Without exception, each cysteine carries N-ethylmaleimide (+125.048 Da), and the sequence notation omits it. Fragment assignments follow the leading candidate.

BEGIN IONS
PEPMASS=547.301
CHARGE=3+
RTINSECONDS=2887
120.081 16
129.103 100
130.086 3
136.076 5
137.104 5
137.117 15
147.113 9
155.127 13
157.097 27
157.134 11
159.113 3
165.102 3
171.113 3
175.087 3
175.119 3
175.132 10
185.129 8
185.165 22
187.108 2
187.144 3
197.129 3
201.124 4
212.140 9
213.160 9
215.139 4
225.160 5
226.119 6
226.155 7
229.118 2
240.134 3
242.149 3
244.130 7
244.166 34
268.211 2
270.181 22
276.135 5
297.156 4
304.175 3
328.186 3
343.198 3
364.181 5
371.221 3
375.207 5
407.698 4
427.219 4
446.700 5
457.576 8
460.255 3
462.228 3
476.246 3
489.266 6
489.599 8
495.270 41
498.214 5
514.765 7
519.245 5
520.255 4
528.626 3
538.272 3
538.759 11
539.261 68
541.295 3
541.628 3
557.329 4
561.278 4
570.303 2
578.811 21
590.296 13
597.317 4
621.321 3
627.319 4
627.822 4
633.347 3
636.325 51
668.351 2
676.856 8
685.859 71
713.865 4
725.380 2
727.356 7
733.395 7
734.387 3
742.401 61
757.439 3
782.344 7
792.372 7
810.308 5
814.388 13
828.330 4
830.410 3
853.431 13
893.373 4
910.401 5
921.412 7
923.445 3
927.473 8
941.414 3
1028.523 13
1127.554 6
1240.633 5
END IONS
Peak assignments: a2 (129.103), y12^2+ (685.859), y13^2+ (742.401), y11^2+ (636.325), y13^3+ (495.270), y2 (244.166), b2 (157.097), b3 (270.181), internal-VI-CO (185.165), y10^2+ (578.811), y5 (590.296), y9 (1028.523), y7 (814.388), internal-VI (213.160), y1 (147.113), y8 (927.473), y12^3+ (457.576), y12-H2O^2+ (676.856), internal-DK (244.130), y13-H2O^2+ (733.395), y2-H2O (226.155), y9^2+ (514.765), y6 (727.356), y6^2+ (364.181), y3 (375.207), y11-H2O^2+ 13C (627.822), internal-TL (215.139), internal-LS (201.124), y11-H2O^2+ (627.319), y7^2+ (407.698), b12^2+ (633.347), internal-TL-CO (187.144), internal-VDK (343.198), y1-NH3 (130.086), parent-NH3^3+ (541.628), internal-IVD (328.186), parent-H2O^3+ (541.295), internal-TL-H2O (197.129), y10-NH3^2+ (570.303)
Candidate peptides:
1) GVIVDKTLSHSQMPK (confident)
Modified residues: none
Monoisotopic mass: 1638.8763 Da
Matched intensity: 62%
Cleavages seen: 12 of 14
Order taken from the database: G1-V2, S11-Q12

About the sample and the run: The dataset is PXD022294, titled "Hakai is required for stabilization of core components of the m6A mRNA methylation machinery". The material is from Drosophila melanogaster. Sample details: strain: S2R+; material: cells; silac mix: Hakai knockdown (heavy) vs lacZ control knockdown (light), forward. Digestion of the proteins employed trypsin. Acquired on Q Exactive Plus with HCD.